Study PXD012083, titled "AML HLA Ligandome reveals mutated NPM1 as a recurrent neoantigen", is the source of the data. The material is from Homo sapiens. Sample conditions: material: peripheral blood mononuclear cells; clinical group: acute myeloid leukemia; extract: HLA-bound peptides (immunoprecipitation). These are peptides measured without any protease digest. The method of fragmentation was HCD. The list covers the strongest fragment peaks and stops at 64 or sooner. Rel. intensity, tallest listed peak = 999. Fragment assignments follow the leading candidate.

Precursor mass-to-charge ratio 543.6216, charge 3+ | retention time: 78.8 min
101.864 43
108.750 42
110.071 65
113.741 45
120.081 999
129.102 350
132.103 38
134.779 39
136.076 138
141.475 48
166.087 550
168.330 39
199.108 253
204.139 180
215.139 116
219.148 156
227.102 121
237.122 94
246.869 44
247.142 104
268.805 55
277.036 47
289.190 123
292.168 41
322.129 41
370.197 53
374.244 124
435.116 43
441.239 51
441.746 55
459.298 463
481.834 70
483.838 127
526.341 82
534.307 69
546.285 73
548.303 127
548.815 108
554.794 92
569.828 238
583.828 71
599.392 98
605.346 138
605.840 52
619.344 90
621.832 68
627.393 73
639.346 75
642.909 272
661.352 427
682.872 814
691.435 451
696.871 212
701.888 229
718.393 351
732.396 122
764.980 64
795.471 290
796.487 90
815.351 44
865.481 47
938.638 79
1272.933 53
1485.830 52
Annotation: 120.081 -> F immonium; 166.087 -> y1; 661.352 -> b12(2+); 199.108 -> a2; 701.888 -> y13(2+); 696.871 -> b13(2+); 732.396 -> b14(2+); 227.102 -> b2; 237.122 -> y2; 554.794 -> b10(2+); 546.285 -> b10-17(2+)
First choice: PEPRGSSQLRVNAAF
Chance of being right: 90%
Chemical formula: C70H113N23O22; Calculated monoisotopic mass: 1627.8431 Da; Explained intensity: 32%; Order not fixed by the main ion series: P1-E2, P3-R10, V11-N12